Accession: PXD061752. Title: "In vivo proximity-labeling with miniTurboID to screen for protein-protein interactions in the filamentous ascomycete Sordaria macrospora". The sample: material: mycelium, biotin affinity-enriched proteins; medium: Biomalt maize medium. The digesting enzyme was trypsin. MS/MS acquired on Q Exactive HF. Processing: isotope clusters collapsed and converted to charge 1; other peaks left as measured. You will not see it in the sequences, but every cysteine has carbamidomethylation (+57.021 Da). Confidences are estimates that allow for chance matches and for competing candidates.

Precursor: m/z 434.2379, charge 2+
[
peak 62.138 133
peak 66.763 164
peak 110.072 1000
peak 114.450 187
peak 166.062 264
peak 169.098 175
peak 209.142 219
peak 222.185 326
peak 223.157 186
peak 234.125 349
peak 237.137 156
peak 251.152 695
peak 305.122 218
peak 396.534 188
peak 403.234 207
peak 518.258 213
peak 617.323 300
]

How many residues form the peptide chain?
7 residues in total.

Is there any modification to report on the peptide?
No, there is none to report.

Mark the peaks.
110.072 → Imm-H
251.152 → b2
617.323 → y5
209.142 → int. HV-CO
518.258 → y4
403.234 → y3
223.157 → a2
237.137 → int. HV

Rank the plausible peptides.
LHVDVER, probable

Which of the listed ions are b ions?
b2.

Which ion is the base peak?
m/z 110.072 is identified as Imm-H, representing the immonium ion of histidine.